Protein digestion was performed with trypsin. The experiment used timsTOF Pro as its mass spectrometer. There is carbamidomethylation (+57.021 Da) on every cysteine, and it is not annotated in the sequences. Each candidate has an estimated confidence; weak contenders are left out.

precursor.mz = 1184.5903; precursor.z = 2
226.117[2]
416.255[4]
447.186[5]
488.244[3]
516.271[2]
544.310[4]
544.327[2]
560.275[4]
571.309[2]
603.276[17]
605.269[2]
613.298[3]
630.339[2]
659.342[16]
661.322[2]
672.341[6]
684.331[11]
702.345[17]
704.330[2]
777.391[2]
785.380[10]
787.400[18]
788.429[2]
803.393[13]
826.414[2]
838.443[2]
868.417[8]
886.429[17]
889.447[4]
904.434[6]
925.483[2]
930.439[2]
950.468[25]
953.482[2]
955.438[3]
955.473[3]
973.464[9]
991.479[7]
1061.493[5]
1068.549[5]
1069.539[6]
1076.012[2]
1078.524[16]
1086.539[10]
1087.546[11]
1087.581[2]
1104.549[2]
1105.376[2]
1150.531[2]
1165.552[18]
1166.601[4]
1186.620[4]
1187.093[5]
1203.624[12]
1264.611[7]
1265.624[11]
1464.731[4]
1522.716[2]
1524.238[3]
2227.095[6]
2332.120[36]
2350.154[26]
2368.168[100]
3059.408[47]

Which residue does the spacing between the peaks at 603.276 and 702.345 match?
Taking the difference yields 99.069, in agreement with valine (V), residue mass 99.068.

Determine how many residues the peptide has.
Length: 21 residues.

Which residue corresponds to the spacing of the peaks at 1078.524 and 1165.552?
The difference is 87.028, which corresponds to serine (S), residue mass 87.032.

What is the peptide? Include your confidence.
1. AATIMDVTTSLVSQYQDQLQR	confident, 99%

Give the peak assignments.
{"b3-H2O": 226.117, "y3": 416.255, "int. MDVT": 447.186, "b5": 488.244, "y4": 544.327, "b6": 603.276, "y5": 659.342, "b7-H2O": 684.331, "b7": 702.345, "b8-H2O": 785.380, "y6": 787.400, "b8": 803.393, "b9-H2O": 886.429, "b9": 904.434, "y7": 950.468, "b10-H2O": 973.464, "b10": 991.479, "y8-NH3": 1061.493, "y8": 1078.524, "b11-H2O": 1086.539, "b11-H2O 13C": 1087.546, "b11": 1104.549, "y9": 1165.552, "b12": 1203.624, "y10": 1264.611, "y10 13C": 1265.624, "y12": 1464.731, "parent": 2368.168}